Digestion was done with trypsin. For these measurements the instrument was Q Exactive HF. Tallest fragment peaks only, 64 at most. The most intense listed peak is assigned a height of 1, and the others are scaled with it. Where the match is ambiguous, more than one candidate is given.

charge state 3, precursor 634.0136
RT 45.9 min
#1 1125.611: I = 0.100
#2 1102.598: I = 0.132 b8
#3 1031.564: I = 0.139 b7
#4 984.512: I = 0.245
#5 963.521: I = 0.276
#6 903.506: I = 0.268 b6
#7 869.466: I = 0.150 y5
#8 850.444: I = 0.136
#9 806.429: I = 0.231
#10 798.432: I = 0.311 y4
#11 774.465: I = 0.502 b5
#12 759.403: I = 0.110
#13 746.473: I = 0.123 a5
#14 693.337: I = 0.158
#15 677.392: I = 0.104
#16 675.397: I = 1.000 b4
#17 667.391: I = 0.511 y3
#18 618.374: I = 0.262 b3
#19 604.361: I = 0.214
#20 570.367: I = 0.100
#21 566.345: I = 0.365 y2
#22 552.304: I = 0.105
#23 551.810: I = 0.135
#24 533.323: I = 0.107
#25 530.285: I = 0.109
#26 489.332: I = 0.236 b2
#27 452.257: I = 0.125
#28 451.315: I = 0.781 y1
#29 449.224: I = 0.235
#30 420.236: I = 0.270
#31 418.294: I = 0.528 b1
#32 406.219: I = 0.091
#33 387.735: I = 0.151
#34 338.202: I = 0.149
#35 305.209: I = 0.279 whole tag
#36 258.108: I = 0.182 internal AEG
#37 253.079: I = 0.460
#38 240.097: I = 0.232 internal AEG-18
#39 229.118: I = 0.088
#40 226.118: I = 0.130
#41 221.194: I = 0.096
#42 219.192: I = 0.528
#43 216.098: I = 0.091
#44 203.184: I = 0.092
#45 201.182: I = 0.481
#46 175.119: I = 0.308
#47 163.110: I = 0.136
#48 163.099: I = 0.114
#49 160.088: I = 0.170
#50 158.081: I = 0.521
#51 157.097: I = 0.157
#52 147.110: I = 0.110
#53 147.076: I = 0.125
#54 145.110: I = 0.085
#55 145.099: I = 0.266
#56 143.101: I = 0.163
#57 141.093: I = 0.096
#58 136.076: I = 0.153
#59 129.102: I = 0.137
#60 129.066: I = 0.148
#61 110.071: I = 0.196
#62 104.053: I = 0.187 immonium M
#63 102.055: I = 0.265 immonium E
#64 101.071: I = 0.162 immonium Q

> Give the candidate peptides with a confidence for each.
1. [iTRAQ8plex]-LAEGVEQAMTDK[iTRAQ8plex] (prob. 99%)